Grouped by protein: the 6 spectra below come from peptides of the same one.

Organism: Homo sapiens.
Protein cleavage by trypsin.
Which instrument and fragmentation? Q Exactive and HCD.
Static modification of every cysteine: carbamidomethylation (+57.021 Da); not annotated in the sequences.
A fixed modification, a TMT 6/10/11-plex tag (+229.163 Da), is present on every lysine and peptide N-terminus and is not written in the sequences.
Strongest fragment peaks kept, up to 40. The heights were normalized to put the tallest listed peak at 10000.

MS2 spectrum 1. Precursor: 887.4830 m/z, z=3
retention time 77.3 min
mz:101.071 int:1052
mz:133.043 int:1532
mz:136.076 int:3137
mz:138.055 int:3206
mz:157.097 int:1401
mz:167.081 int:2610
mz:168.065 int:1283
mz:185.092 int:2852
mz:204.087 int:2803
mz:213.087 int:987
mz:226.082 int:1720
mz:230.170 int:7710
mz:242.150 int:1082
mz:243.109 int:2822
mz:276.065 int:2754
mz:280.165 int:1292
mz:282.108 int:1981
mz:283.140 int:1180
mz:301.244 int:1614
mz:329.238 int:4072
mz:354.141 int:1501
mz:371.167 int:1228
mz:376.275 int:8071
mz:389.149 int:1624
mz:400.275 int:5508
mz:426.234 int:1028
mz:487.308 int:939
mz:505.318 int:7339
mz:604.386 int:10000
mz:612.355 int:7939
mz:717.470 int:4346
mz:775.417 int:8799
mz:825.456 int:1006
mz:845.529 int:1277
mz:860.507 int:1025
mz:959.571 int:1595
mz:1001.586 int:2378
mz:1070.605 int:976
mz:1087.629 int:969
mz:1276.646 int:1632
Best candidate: VAPDYILCDPSIQNQIVEK, probability 0.99
Fragment annotation:
m/z 101.071: immonium Q
m/z 133.043: immonium C(cam)
m/z 136.076: immonium Y
m/z 157.097: int PS-28
m/z 167.081: int PS-18
m/z 185.092: int PS
m/z 213.087: int PD
m/z 230.170: cleaved tag
m/z 242.150: int IQ
m/z 243.109: int QN
m/z 276.065: int CD
m/z 301.244: a1
m/z 329.238: b1
m/z 371.167: int QNQ
m/z 376.275: y1
m/z 389.149: int LCD
m/z 400.275: b2
m/z 426.234: int PSIQ
m/z 487.308: y2-18
m/z 505.318: y2
m/z 604.386: y3
m/z 612.355: b4
m/z 717.470: y4
m/z 775.417: b5
m/z 845.529: y5
m/z 959.571: y6
m/z 1001.586: b7
m/z 1070.605: y7-17
m/z 1087.629: y7
m/z 1276.646: b9

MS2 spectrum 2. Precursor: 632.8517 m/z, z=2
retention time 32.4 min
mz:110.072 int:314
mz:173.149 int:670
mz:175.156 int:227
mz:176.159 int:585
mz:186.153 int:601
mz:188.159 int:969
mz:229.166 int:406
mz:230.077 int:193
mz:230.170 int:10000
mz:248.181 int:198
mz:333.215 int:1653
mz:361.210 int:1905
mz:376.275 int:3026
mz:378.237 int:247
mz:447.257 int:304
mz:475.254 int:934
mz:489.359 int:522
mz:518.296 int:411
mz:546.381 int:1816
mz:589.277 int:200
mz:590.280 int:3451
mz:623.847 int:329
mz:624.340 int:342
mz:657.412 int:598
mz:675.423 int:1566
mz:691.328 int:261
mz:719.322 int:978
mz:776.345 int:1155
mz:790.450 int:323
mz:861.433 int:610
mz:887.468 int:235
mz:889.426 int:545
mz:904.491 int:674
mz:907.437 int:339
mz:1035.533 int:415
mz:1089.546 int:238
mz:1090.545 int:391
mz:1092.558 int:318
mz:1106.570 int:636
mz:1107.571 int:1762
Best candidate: MNDEGLK, probability 0.99
Fragment annotation:
m/z 230.077: int ND
m/z 230.170: cleaved tag
m/z 333.215: a1
m/z 361.210: b1
m/z 376.275: y1
m/z 447.257: a2
m/z 475.254: b2
m/z 489.359: y2
m/z 546.381: y3
m/z 590.280: b3
m/z 623.847: prec-18(2+)
m/z 624.340: prec-17(2+)
m/z 657.412: y4-18
m/z 675.423: y4
m/z 691.328: a4
m/z 719.322: b4
m/z 776.345: b5
m/z 790.450: y5
m/z 861.433: a6
m/z 887.468: y6-17
m/z 889.426: b6
m/z 904.491: y6

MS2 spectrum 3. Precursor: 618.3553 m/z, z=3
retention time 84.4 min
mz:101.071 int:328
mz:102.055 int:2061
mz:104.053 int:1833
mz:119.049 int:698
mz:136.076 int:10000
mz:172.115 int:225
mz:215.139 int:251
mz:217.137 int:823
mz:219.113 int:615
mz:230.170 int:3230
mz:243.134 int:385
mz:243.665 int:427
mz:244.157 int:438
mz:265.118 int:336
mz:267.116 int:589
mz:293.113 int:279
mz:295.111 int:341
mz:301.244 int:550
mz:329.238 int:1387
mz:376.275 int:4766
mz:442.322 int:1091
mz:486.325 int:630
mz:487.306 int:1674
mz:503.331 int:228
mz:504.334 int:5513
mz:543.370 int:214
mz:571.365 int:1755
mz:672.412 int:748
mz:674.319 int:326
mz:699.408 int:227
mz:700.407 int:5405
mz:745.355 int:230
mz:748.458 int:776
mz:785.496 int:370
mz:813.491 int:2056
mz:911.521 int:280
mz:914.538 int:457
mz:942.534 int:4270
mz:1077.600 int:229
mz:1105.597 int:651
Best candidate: VLEEIEYMIQK, probability 0.99
Fragment annotation:
m/z 101.071: immonium Q
m/z 102.055: immonium E
m/z 104.053: immonium M
m/z 136.076: immonium Y
m/z 215.139: int LE-28
m/z 230.170: cleaved tag
m/z 243.134: int LE
m/z 244.157: y2-17(2+)
m/z 265.118: int EY-28
m/z 267.116: int YM-28
m/z 293.113: int EY
m/z 295.111: int YM
m/z 301.244: a1
m/z 329.238: b1
m/z 376.275: y1
m/z 442.322: b2
m/z 486.325: y2-18
m/z 487.306: y2-17
m/z 504.334: y2
m/z 543.370: a3
m/z 571.365: b3
m/z 672.412: a4
m/z 700.407: b4
m/z 748.458: y4
m/z 785.496: a5
m/z 813.491: b5
m/z 911.521: y5
m/z 914.538: a6
m/z 942.534: b6
m/z 1077.600: a7
m/z 1105.597: b7

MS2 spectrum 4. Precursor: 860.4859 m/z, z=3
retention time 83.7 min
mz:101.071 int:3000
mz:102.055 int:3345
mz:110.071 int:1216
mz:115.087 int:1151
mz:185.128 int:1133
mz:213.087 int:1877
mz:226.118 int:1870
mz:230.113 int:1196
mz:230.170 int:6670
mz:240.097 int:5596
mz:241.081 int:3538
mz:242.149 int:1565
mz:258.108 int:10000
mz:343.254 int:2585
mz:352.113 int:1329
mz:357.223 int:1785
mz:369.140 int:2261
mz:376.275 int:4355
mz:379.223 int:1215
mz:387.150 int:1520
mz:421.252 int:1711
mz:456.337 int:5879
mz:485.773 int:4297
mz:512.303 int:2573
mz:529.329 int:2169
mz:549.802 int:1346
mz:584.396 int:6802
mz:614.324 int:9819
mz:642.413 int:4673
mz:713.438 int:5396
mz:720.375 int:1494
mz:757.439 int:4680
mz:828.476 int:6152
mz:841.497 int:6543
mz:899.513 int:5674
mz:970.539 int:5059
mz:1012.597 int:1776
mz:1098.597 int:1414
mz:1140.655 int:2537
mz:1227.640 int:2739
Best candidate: LIQEQEQELVGALAADLH(ox)K, probability 0.90
Fragment annotation:
m/z 101.071: immonium Q
m/z 102.055: immonium E
m/z 110.071: immonium H
m/z 185.128: int AL
m/z 230.113: int QE-28
m/z 230.170: cleaved tag
m/z 240.097: int QE-18
m/z 242.149: int IQ
m/z 258.108: int QE
m/z 343.254: b1
m/z 369.140: int EQE-18
m/z 376.275: y1
m/z 379.223: y4(2+)
m/z 387.150: int EQE
m/z 456.337: b2
m/z 512.303: y2-17
m/z 529.329: y2
m/z 584.396: b3
m/z 642.413: y3
m/z 713.438: b4
m/z 757.439: y4
m/z 828.476: y5
m/z 841.497: b5
m/z 899.513: y6
m/z 970.539: b6
m/z 1012.597: y7
m/z 1098.597: b7
m/z 1140.655: y9
m/z 1227.640: b8

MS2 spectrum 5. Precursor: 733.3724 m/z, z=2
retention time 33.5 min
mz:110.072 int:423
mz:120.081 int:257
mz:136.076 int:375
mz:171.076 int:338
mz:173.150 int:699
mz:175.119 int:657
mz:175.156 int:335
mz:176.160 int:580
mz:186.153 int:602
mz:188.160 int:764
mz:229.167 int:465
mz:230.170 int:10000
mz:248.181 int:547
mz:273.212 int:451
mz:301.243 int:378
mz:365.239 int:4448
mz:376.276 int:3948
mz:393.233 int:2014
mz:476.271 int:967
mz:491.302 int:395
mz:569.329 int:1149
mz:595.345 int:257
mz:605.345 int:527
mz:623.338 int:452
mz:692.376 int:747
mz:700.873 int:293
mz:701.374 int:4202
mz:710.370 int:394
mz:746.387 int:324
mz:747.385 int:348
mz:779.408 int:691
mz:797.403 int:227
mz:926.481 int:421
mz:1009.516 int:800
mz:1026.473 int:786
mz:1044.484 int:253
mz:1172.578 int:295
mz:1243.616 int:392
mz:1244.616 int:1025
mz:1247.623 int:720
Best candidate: YM(ox)FSSNDK, probability 0.99
Fragment annotation:
m/z 120.081: immonium F
m/z 136.076: immonium Y
m/z 230.170: cleaved tag
m/z 365.239: a1
m/z 376.276: y1
m/z 393.233: b1
m/z 476.271: b2-64
m/z 491.302: y2
m/z 605.345: y3
m/z 623.338: b3-64
m/z 692.376: y4
m/z 701.374: prec-64(2+)
m/z 710.370: b4-64
m/z 779.408: y5
m/z 797.403: b5-64
m/z 926.481: y6
m/z 1009.516: y7-64
m/z 1026.473: b7-64

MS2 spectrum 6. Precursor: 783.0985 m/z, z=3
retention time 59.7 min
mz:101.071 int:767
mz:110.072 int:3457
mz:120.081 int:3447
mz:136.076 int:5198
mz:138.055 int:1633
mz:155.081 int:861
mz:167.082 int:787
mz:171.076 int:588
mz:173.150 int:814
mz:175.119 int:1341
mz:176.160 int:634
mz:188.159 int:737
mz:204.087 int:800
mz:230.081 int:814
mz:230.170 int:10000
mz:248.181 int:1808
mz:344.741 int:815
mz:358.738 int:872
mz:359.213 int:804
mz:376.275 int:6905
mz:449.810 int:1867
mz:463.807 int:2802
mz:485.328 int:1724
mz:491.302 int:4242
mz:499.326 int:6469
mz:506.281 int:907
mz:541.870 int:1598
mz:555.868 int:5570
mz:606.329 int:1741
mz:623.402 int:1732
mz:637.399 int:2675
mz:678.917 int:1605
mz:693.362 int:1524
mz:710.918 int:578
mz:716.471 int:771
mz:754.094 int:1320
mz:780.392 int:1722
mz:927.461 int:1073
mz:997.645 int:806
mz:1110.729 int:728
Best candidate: EKPLALYM(ox)FSSN(deam)DK, probability 0.99
Fragment annotation:
m/z 120.081: immonium F
m/z 136.076: immonium Y
m/z 230.170: cleaved tag
m/z 358.738: b2(2+)
m/z 359.213: b1
m/z 376.275: y1
m/z 463.807: b4(2+)
m/z 491.302: y2
m/z 499.326: b5(2+)
m/z 555.868: b6(2+)
m/z 606.329: y3
m/z 637.399: b7(2+)
m/z 693.362: y4
m/z 710.918: b8(2+)
m/z 716.471: b2
m/z 780.392: y5
m/z 927.461: y6
m/z 997.645: b5
m/z 1110.729: b6

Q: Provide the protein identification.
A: Aldehyde dehydrogenase, dimeric NADP-preferring (ALDH3A1, P30838).

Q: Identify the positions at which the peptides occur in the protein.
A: LIQEQEQELVGALAADLHK (36-54), VLEEIEYMIQK (67-77), VAPDYILCDPSIQNQIVEK (245-263), EKPLALYMFSSNDK (359-372), YMFSSNDK (365-372), MNDEGLK (434-440).

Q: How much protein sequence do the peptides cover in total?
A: 70 of its 453 residues (15%).